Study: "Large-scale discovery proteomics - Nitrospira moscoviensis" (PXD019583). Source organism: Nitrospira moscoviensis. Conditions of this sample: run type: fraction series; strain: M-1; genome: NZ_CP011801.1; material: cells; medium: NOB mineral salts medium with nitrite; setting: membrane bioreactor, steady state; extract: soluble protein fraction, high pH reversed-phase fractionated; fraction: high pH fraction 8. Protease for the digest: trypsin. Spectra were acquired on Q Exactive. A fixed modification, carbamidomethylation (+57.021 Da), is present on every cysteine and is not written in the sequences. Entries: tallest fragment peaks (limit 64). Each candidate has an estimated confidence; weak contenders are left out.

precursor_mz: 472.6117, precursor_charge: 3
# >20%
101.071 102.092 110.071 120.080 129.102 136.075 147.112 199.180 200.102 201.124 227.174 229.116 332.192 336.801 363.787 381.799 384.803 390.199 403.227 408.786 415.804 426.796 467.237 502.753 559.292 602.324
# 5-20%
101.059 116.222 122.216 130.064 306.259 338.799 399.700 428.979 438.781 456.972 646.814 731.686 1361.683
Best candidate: LLVEFLVAQAGQK, high, 90%
Molecular formula: C66H110N16O18; Calculated monoisotopic mass: 1414.8184 Da; Precursor error: -3.6 ppm; Share of listed intensity explained: 28%; Backbone bonds with an ion: 5 of 12; From protein: ABC transporter, periplasmic binding component, putative Fe3+ transport system (NITMOv2_0915, A0A0K2G903); Residues: 283-295; Species: Nitrospira moscoviensis; Order not shown by the fragments: V3-V7, A8-Q9, G11-Q12
Interpreted peaks:
147.112,y1+
332.192,y3+
403.227,y4+
602.324,y6+
227.174,b2+
129.102,y1-H2O+
199.180,a2+
390.199,internal EFL
101.071,Q immonium
120.080,F immonium